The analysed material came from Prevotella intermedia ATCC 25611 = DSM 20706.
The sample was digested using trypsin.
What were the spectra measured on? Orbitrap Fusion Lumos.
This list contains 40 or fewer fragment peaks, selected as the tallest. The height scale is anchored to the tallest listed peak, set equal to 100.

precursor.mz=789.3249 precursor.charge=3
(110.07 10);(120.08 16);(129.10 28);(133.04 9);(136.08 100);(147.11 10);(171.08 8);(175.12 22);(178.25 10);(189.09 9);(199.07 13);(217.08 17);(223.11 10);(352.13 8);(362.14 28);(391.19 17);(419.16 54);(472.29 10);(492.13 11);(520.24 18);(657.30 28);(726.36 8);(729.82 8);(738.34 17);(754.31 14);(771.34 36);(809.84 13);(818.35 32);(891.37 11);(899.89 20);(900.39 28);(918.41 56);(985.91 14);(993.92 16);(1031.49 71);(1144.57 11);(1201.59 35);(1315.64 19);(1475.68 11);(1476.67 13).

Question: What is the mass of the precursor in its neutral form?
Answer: 2364.953 Da, from (m/z − 1.00728) × 3.

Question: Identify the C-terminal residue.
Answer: Arginine (R).

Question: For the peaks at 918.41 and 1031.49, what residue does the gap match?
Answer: A gap of 113.08 fits leucine or isoleucine (L/I), residue mass 113.08.

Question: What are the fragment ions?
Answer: {"110.07": "immonium H", "120.08": "immonium F", "133.04": "immonium C(cam)", "136.08": "immonium Y", "175.12": "y1", "189.09": "a2", "199.07": "b2-H2O", "217.08": "b2", "352.13": "YGM internal", "362.14": "b3-H2O", "391.19": "y3", "419.16": "b4-H2O", "492.13": "C(+57.02)C(+57.02)NG internal", "520.24": "y4", "657.30": "y5", "729.82": "y12-NH3(2+)", "738.34": "y12(2+)", "754.31": "y6-NH3", "771.34": "y6", "809.84": "y13-NH3(2+)", "818.35": "y13(2+)", "891.37": "y14-NH3(2+)", "899.89": "y14(2+)", "900.39": "y7-H2O", "918.41": "y7", "993.92": "y16(2+)", "1031.49": "y8", "1144.57": "y9", "1201.59": "y10", "1315.64": "y11", "1475.68": "y12"}

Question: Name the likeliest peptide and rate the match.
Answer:
1. ESYGMYC(+57.02)C(+57.02)NGILFNHESER	0.99

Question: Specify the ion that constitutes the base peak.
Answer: Peak m/z 136.08 -> immonium Y: the immonium ion of tyrosine.

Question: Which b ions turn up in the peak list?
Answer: b2.

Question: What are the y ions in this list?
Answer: y1, y3, y4, y5, y6, y7, y8, y9, y10, y11, y12, y13, y14 and y16.